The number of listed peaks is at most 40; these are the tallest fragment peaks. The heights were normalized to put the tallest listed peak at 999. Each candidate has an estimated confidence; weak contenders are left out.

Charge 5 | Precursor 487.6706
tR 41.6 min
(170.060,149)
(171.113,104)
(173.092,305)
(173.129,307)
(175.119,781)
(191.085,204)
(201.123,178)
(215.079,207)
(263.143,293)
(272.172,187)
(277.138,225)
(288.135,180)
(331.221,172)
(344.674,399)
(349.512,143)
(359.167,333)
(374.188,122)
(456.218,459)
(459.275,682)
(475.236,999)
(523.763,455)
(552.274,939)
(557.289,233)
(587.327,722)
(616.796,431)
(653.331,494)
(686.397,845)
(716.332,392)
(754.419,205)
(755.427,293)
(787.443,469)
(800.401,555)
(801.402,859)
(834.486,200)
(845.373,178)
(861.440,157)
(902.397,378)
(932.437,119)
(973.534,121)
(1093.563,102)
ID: IRPLEGPAMAGPASITTDGAKKPR (high, 90%)
Modifications: none | Cleavages seen: 6 of 23 | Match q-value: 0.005 | Precursor neutral mass: 2433.317 Da | Residues whose order the peaks leave open: I1-A8, M9-G11, P12-A13, S14-I15, T16-K22
Assignments: {"175.119": "y1", "272.172": "y2", "973.534": "y9", "587.327": "y11^2+", "834.486": "b8", "1093.563": "b11", "754.419": "y7-NH3"}
Likely also present: SDRPPYEGPPMFGGERR (4+, m/z 487.73): y2 331.221, b3 359.167, b4 456.218, b6 716.332, b7 845.373, b8 902.397

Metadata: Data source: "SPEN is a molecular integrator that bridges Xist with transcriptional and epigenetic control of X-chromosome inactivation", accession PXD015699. The biological source of the sample is Mus musculus. The sample: material: nuclear extract; extract: GFP-trap immunoprecipitate. Proteins were cut into peptides with trypsin. Tandem mass spectra were obtained on Q Exactive HF-X by means of HCD fragmentation.